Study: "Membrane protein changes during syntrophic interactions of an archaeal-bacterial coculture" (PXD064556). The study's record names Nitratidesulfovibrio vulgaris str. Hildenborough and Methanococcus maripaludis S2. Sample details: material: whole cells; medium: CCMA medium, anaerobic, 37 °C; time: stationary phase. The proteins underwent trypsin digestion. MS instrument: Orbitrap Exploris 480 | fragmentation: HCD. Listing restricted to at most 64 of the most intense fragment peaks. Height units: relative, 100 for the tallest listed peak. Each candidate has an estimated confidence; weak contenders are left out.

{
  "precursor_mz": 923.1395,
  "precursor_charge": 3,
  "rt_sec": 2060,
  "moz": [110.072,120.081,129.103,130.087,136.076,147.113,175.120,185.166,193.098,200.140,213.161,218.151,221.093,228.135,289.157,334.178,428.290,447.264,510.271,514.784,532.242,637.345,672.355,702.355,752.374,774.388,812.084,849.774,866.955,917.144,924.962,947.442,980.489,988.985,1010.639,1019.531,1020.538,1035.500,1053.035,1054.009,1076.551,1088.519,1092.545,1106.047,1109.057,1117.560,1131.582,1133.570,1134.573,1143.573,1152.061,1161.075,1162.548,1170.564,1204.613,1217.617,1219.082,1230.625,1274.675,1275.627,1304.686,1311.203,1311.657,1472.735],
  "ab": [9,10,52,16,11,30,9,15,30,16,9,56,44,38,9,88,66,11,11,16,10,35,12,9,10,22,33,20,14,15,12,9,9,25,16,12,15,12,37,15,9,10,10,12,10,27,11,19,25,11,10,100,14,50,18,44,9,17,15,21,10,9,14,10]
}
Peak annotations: 120.08 imm(F); 129.10 y1-H2O; 130.09 y1-NH3; 136.08 imm(Y); 147.11 y1; 193.10 a2; 200.14 y2-H2O; 218.15 y2; 221.09 b2; 334.18 b3; 428.29 y4; 447.26 b4; 514.78 y8²⁺; 672.36 y11²⁺; 812.08 y20³⁺; 849.77 y21³⁺; 866.96 y14²⁺; 917.14 precursor-H2O³⁺; 980.49 y16-NH3²⁺; 988.99 y16²⁺; 1035.50 b9; 1053.04 y17²⁺; 1106.05 b18²⁺; 1109.06 y18-NH3²⁺; 1117.56 y18²⁺; 1143.57 y9; 1152.06 y19-H2O²⁺; 1161.08 y19²⁺; 1170.56 b19²⁺; 1217.62 y20²⁺; 1219.08 b20²⁺; 1230.63 y10; 1275.63 b21²⁺; 1472.74 y12
Putative peptide: GYIISEKEDFIEISDREWEPIAK
Match confidence: very strong, 99%
Close rivals: nothing close
Modifications: none
Elemental formula: C126H191N29O41
Explained intensity: 69%
From protein: CBS domain Related protein (MMP0420, Q6M051)
Protein positions: 217-239
Observed mass: 2766.397 Da
Order not fixed by the main ion series: G1-Y2, E8-D9, F10-I11, R16-W18